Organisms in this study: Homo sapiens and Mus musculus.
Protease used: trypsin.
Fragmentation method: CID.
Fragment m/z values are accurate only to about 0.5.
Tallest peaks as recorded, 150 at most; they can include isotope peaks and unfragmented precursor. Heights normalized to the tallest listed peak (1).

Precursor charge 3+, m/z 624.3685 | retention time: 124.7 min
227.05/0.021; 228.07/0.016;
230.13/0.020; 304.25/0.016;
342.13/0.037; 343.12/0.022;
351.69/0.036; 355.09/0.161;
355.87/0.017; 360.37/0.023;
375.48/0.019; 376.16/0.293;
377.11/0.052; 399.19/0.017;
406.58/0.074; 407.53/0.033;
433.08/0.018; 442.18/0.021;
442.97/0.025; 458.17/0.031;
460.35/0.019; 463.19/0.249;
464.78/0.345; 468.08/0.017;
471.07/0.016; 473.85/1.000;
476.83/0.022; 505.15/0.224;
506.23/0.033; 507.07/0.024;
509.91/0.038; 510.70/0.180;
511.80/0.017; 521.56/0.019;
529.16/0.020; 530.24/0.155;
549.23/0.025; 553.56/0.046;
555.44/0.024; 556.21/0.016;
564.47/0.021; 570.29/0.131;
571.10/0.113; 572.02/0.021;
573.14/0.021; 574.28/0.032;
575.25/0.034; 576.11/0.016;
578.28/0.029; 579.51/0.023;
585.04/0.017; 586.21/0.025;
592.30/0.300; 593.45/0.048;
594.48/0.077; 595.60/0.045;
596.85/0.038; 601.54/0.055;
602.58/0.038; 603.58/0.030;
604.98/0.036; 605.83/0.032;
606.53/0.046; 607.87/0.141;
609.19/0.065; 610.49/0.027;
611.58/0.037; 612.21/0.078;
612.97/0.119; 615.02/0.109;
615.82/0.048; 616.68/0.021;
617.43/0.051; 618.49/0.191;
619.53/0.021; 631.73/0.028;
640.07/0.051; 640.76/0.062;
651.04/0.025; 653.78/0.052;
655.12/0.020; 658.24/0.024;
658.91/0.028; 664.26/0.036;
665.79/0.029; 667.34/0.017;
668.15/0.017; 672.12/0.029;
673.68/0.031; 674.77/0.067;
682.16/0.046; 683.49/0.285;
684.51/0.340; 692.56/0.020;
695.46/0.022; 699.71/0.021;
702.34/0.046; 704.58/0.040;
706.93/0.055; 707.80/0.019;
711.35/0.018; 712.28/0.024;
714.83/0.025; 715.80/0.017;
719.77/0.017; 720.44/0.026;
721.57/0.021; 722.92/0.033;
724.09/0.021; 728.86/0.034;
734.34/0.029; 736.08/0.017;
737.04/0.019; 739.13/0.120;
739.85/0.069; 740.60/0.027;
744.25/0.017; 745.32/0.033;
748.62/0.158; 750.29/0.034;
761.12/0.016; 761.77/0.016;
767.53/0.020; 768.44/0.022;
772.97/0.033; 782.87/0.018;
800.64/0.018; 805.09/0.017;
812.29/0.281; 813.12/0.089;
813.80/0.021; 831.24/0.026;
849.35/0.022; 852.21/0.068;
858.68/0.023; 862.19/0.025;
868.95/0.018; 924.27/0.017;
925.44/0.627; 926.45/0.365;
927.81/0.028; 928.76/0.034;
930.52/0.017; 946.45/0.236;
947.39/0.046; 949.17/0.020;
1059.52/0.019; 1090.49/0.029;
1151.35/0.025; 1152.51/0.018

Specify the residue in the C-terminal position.
K = lysine.

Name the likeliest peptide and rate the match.
1. (tmt)-QVILELPEQSEK(tmt) [0.99]

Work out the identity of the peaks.
376.16  y1
377.11  y1 iso1
463.19  b6²⁺
464.78  y6-H2O²⁺
473.85  y6²⁺
505.15  y2
506.23  y2 iso1
530.24  y7²⁺
570.29  b3
592.30  y3
593.45  y3 iso1
618.49  precursor-H2O³⁺
683.49  b4
720.44  y4
748.62  b11²⁺ or y11-H2O²⁺
812.29  b5
813.12  b5 iso1
849.35  y5
925.44  b6
926.45  b6 iso1
946.45  y6
947.39  y6 iso1

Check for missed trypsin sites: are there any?
No, none.